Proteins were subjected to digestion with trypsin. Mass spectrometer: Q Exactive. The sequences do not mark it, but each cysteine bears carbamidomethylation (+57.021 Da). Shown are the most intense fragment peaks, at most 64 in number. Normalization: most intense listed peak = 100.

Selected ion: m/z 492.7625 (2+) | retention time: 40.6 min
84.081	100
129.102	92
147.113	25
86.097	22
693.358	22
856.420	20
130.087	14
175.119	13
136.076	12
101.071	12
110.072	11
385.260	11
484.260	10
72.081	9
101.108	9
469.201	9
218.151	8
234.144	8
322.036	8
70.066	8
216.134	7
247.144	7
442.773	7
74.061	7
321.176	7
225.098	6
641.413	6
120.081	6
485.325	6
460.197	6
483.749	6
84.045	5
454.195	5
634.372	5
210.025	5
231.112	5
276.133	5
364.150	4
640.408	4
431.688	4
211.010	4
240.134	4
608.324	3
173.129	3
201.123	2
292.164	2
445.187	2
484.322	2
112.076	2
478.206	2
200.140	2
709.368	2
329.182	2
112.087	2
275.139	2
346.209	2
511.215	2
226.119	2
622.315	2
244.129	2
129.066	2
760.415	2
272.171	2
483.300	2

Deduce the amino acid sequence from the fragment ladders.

Precursor record: m/z 492.7625 | charge 2+ | neutral mass 983.510 Da.

y ions, from the C-terminus, starting at water plus a proton (19.018):
y1 147.113: +128.095 = K
y2 218.151: +71.038 = A
y3 346.209: +128.058 = Q
y5 622.315: +276.106 = a gap (could be E + F, in either order)
y6 693.358: +71.043 = A
y7 856.420: +163.062 = Y
How far from the last y ion to MH+? 128.10 = K

Putting the steps together: KYA<276.106>QAK. This is not a full sequence.

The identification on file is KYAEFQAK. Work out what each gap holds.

276.106 Da is EF, whose residues add up to 276.111.
Its calculated mass is 983.508 Da, and the precursor gives 983.510.

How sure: 99%
Assigned peaks: 147.11 y(1), 218.15 y(2), 346.21 y(3), 247.14 y(4) 2+, 622.32 y(5), 693.36 y(6), 856.42 y(7), 292.16 b(2), 129.10 y(1)-H2O, 130.09 y(1)-NH3, 200.14 y(2)-H2O, 201.12 y(2)-NH3, 329.18 y(3)-NH3, 275.14 b(2)-NH3, 101.11 a(1), 483.75 prec-H2O 2+, 364.15 internal YAE, 84.05 Imm-E-H2O, 84.08 Imm-K-NH3, 101.07 Imm-Q, 120.08 Imm-F, 136.08 Imm-Y